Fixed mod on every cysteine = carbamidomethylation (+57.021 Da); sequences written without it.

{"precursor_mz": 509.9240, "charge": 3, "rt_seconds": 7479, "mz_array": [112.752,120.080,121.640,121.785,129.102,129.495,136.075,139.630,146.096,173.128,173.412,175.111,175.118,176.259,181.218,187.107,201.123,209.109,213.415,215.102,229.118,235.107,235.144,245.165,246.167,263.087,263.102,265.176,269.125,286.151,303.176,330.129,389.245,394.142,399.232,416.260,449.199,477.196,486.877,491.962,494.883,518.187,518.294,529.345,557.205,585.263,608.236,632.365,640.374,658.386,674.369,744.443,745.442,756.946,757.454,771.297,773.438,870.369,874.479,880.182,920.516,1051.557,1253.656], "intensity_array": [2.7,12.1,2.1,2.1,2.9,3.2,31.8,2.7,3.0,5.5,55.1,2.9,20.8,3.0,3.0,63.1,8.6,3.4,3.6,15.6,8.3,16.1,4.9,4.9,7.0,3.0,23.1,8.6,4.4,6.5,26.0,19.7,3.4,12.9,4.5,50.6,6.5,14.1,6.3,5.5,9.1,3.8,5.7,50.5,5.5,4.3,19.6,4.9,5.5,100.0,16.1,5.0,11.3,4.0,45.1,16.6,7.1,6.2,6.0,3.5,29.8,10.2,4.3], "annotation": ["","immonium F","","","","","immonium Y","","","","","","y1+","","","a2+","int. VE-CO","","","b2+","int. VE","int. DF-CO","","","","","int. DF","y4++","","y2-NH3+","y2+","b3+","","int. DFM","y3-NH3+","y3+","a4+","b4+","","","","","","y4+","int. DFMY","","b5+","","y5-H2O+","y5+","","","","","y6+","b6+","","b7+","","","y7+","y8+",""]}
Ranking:
* DVDFMYVELIQR - 99%
Mods: none; Formula: C69H106N16O21S; Calculated monoisotopic mass: 1526.7439 Da; Matched intensity: 74%; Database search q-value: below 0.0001; Source protein: DNA-dependent protein kinase catalytic subunit (PRKDC, P78527); Protein positions: 380-391; Neutral mass: 1526.750 Da

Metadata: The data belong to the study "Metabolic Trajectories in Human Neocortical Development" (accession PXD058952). The sample material stems from Homo sapiens. Digestion of the proteins employed trypsin. The measurements used Orbitrap Fusion as the mass spectrometer and HCD for fragmentation.